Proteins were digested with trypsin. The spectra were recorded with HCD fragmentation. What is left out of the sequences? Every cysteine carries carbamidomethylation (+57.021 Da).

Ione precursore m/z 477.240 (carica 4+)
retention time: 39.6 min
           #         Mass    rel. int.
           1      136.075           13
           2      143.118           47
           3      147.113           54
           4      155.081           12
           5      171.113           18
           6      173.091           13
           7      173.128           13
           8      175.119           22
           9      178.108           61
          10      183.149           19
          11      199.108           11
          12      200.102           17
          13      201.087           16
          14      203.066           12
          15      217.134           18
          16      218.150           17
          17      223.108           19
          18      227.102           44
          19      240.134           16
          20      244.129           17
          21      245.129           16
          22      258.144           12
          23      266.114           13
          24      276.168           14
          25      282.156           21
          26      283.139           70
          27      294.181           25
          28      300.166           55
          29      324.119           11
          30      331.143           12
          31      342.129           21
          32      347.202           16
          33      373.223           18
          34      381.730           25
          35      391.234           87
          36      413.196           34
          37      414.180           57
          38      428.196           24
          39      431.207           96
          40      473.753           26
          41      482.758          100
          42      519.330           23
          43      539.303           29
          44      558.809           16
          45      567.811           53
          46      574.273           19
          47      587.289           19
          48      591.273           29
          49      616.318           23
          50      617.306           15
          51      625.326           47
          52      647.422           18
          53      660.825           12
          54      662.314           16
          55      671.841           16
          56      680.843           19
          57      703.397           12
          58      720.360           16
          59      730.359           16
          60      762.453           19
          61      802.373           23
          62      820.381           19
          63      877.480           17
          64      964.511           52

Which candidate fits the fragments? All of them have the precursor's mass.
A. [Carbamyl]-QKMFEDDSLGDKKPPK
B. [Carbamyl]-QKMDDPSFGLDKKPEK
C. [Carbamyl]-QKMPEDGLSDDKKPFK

It is C, [Carbamyl]-QKMPEDGLSDDKKPFK.

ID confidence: firm
Peak assignments: 147.113 y1; 294.181 y2; 391.234 y3; 519.330 y4; 647.422 y5; 762.453 y6; 381.730 y6++; 877.480 y7; 964.511 y8; 482.758 y8++; 539.303 y9++; 567.811 y10++; 625.326 y11++; 300.166 b2; 431.207 b3; 587.289 b15+++; 373.223 y3-H2O; 473.753 y8-H2O++; 558.809 y10-H2O++; 616.318 y11-H2O++; 680.843 y12-H2O++; 282.156 b2-H2O; 283.139 b2-NH3; 413.196 b3-H2O; 414.180 b3-NH3; 143.118 int GL-CO; 171.113 int GL; 199.108 int PE-CO; 203.066 int SD; 217.134 int PF-CO; 227.102 int PE; 240.134 int GLS-H2O; 244.129 int DK; 245.129 int PF; 258.144 int GLS; 324.119 int PED-H2O; 342.129 int PED